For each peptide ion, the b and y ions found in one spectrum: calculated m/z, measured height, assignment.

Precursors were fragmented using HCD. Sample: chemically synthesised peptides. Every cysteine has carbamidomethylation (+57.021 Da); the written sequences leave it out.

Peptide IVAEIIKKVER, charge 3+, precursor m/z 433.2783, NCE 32
175.119,110 = y1+; 213.160,100 = b2+; 304.162,30 = y2+
330.214,50 = y5++; 386.756,90 = y6++; 403.230,100 = y3+
413.239,60 = b4+; 443.298,200 = y7++; 507.819,150 = y8++
526.324,10 = b5+; 531.325,300 = y4+; 543.338,999 = y9++
592.872,480 = y10++; 639.408,20 = b6+; 659.420,430 = y5+
772.504,340 = y6+; 885.588,130 = y7+; 1014.631,60 = y8+
1085.668,10 = y9+

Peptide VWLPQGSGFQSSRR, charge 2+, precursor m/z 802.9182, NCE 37
175.119,230 = y1+; 286.155,999 = b2+; 399.239,50 = b3+
491.247,30 = y9++; 555.276,60 = y10++; 603.802,999 = y11++
660.344,280 = y12++; 753.384,90 = y13++; 837.433,30 = y7+
924.465,20 = y8+; 981.486,50 = y9+; 1109.545,30 = y10+
1206.597,250 = y11+; 1319.682,30 = y12+; 1430.718,10 = b13+

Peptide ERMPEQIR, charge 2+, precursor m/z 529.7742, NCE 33
175.119,490 = y1+; 286.151,240 = b2+; 288.203,90 = y2+
321.682,180 = y5++; 322.147,30 = b5++; 386.176,50 = b6++
387.202,60 = y6++; 416.262,240 = y3+; 417.191,150 = b3+
465.253,999 = y7++; 545.304,80 = y4+; 642.357,919 = y5+
643.287,220 = b5+; 771.345,400 = b6+; 773.397,619 = y6+
884.429,150 = b7+

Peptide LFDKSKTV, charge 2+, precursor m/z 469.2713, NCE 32
118.086,240 = y1+; 219.134,539 = y2+; 261.160,150 = b2+
339.195,120 = y6++; 347.229,170 = y3+; 410.732,480 = b7++
412.729,410 = y7++; 434.261,180 = y4+; 562.356,350 = y5+
677.383,999 = y6+; 719.409,829 = b6+; 824.451,629 = y7+

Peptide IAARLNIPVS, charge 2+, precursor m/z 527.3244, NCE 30
106.050,30 = y1+; 185.128,30 = b2+; 205.118,20 = y2+
302.171,420 = y3+; 320.200,60 = b6++; 376.742,130 = b7++
412.267,10 = b4+; 415.255,20 = y4+; 425.269,290 = b8++
474.803,10 = b9++; 639.394,210 = b6+; 752.478,999 = b7+
869.520,40 = y8+; 940.557,30 = y9+; 948.599,30 = b9+

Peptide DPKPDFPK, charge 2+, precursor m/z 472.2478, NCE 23
244.166,20 = y2+; 366.208,20 = y6++; 391.234,30 = y3+
414.734,999 = y7++; 438.235,20 = b4+; 553.262,10 = b5+
603.314,130 = y5+; 700.330,10 = b6+

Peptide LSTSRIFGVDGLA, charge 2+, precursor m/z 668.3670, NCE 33
201.123,100 = b2+; 203.139,130 = y2+; 260.160,20 = y3+
375.187,20 = y4+; 431.743,10 = b8++; 481.277,10 = b9++
538.790,30 = b10++; 545.304,130 = b5+; 567.301,50 = b11++
658.388,80 = b6+; 678.346,10 = y7+; 805.457,180 = b7+
862.478,180 = b8+; 947.531,10 = y9+; 961.547,230 = b9+
1034.563,60 = y10+; 1076.573,260 = b10+; 1133.595,999 = b11+
1135.611,80 = y11+; 1222.643,50 = y12+; 1246.679,10 = b12+

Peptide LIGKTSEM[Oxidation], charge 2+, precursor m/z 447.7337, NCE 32
166.053,599 = y1+; 227.175,100 = b2+; 295.096,40 = y2+
382.128,80 = y3+; 483.176,120 = y4+; 611.271,60 = y5+
668.292,999 = y6+; 781.376,280 = y7+